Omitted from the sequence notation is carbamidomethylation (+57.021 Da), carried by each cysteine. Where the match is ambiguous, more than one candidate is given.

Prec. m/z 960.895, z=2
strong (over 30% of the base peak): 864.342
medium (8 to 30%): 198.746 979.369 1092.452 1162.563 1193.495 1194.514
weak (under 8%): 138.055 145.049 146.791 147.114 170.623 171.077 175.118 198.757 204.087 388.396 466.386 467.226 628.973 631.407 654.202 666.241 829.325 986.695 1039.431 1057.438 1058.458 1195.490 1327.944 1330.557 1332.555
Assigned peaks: y1 +R at 175.118, y6 at 666.241, y8 +PT at 864.342, y9 +D at 979.369, y10 +I at 1092.452, y11 +T at 1193.495, y12 +H at 1330.557, b8 at 829.325, b10 +ID at 1057.438, b10-H2O at 1039.431, internal-HTID at 467.226
Best hit: EDATSSHTIDPTCGGGCR
Confidence: 90%
Alternatives: none
Mods: only the fixed ones; Theoretical neutral mass: 1919.7738 Da; Matched intensity: 74%; Cleavages seen: 7 of 17; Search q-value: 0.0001; Observed mass: 1919.775 Da; Stretches of unproven order: E1-S6, P11-T12, C13-C17

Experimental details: The sample was prepared from Schistosoma mansoni. Sample details: material: esophageal fragment; time: adult, 45 days after mouse infection. The peptides come from proteins digested with trypsin.